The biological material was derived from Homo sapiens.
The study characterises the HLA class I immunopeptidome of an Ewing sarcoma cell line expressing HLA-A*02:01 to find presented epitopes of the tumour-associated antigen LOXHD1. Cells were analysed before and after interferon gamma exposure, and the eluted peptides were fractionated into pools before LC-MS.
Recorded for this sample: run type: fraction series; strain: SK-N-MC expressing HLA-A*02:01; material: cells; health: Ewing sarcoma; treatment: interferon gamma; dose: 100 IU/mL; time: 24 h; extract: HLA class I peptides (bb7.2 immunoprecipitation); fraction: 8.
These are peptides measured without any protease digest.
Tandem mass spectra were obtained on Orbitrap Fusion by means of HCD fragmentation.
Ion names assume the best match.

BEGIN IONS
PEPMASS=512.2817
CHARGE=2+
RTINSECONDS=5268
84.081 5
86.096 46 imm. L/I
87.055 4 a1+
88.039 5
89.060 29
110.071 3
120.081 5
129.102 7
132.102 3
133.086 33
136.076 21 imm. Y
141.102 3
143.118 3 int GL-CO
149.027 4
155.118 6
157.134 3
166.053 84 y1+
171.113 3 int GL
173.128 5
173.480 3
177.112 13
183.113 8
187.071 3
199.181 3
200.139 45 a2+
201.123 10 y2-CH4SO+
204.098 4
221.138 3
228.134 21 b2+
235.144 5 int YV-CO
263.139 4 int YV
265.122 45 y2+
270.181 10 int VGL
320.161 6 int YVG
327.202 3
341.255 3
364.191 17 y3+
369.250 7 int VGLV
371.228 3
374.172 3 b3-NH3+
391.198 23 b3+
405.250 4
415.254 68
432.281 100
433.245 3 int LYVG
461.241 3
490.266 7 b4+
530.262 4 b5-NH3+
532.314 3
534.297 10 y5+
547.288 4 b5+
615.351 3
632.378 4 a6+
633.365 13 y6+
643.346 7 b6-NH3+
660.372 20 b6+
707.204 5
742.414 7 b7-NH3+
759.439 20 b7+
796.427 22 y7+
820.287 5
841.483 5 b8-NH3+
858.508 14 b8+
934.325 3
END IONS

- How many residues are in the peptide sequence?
  Length: 9 residues.

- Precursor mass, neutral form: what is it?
  1022.549 Da, where the mass equals 2 times (m/z − 1.00728).

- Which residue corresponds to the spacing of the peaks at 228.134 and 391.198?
  gap=163.064; residue=tyrosine (Y); residue mass=163.063

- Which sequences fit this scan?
  NLYVGLVVM(ox) (99%)

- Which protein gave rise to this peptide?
  Bax inhibitor 1 (TMBIM6, P55061), residues 173 to 181.

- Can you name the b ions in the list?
  b2, b3, b4, b5, b6, b7 and b8.

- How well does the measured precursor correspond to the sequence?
  Error in ppm: +1.8 (calculated m/z 512.2808).

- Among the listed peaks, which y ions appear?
  y1, y2, y3, y5, y6 and y7.